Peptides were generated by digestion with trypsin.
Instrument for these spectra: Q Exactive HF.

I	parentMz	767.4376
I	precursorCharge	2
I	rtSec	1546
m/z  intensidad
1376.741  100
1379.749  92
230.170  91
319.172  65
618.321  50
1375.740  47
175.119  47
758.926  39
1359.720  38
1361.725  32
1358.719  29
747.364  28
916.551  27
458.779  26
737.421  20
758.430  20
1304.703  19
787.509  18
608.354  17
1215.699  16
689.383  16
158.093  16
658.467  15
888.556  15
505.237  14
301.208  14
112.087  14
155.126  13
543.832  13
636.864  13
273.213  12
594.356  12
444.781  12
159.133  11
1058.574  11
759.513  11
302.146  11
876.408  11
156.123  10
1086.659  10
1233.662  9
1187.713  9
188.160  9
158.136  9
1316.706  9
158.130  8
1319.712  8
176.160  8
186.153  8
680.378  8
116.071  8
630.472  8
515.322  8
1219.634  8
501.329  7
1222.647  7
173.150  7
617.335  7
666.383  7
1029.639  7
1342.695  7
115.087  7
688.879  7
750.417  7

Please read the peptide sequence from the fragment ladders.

The precursor's neutral mass is 1532.861 Da, given m/z 767.4376 and charge 2+.

The y ladder begins at 19.018 (water plus a proton) and is read from the C-terminus:
y1 175.119: +156.101 = R
y3 319.172: +144.053 = a mass that would fit G + S
y(n) 505.237: +186.065 = a mass that would fit W, or A + D, or E + G
y(n) 618.321: +113.084 = L/I
y(n) 747.364: +129.043 = E
y(n) 876.408: +129.044 = E
y(n) 1233.662: +357.254 = K(+229.16)
Final y -> MH+: 300.21 = A with the terminal +229.16

From a start of one proton (1.007), the b ions read from the N-terminal end:
b1 301.208: +300.201 = A with the terminal +229.16
b2 658.467: +357.259 = K(+229.16)
b3 787.509: +129.042 = E
b4 916.551: +129.042 = E
b5 1029.639: +113.088 = L/I
b6 1086.659: +57.020 = G
b7 1215.699: +129.040 = E
From: last b ion; to: whole peptide (MH+ - H2O); difference: 300.16 = an unread stretch

That gives [TMT6plex]-AK[TMT6plex]EELGE<gap 144.053>R; these steps do not settle the rest. Mass does not tell L from I, so L stands for either.

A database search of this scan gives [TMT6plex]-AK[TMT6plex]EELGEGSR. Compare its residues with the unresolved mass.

GS accounts for the 144.053 gap (calc. 144.053).
Whole peptide: calculated 1532.856 Da, measured 1532.861.

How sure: 0.99
Assigned peaks:
112.09,imm. R-NH3
158.09,y1-NH3
175.12,y1
230.17,whole tag
273.21,a1
301.21,b1
302.15,y3-NH3
319.17,y3
505.24,y5
515.32,b5(2+)
543.83,b6(2+)
608.35,b7(2+)
617.34,y9(2+)
618.32,y6
630.47,a2
636.86,b8(2+)
658.47,b2
680.38,b9(2+)
747.36,y7
758.43,precursor-H2O(2+)
758.93,precursor-NH3(2+)
759.51,a3
787.51,b3
876.41,y8
888.56,a4
916.55,b4
1029.64,b5
1086.66,b6
1215.70,b7
1233.66,y9